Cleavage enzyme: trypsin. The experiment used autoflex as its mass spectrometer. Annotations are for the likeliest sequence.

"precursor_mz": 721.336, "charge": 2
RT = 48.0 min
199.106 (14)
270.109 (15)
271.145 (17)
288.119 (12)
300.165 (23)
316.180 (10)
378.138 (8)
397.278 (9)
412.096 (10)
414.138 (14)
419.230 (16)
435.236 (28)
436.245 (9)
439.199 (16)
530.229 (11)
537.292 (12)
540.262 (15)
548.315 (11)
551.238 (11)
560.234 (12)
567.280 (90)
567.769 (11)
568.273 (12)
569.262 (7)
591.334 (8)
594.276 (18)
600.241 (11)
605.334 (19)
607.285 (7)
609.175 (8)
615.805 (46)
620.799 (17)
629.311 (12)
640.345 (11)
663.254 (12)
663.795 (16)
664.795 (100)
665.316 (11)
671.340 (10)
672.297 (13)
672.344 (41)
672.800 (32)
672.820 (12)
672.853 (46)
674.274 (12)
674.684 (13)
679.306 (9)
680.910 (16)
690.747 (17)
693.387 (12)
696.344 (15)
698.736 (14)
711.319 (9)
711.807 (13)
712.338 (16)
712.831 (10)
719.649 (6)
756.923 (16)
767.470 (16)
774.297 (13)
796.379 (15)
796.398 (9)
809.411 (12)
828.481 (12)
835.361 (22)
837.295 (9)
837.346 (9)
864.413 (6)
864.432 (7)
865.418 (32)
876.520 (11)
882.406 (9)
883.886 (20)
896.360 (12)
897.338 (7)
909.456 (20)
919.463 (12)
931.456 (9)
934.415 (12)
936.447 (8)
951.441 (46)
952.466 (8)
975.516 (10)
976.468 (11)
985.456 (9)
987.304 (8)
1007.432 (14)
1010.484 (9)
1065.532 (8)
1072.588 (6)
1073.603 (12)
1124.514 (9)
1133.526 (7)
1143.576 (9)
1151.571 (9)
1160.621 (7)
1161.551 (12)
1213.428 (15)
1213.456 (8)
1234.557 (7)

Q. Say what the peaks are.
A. y3 +PYR (435.236), y4 +I (548.315), y5 +G (605.334), y8 +GSD (864.413), y9 +S (951.441), y12++ +PS(ph)L (664.795), b3 +LPS(ph) (378.138), b8 (837.346), b10 +GI (1007.432), y9-NH3 (934.415), y11-H3PO4++ (567.280), y12-H3PO4++ (615.805), b5-H2O (560.234), b6-H3PO4 (537.292), b9-H3PO4 (796.379), b10-H3PO4 (909.456), precursor-H3PO4++ (672.344), precursor-H2O++ (712.338), precursor-NH3++ (712.831)

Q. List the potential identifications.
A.
1. LPS(ph)LSGSDGIPYR (very strong)

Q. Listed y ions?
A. y3, y4, y5, y8, y9 and y12.

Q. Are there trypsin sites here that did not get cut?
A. Zero missed sites.

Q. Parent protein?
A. Ephrin type-A receptor 1 (EPHA1, P21709), residues 904 to 916.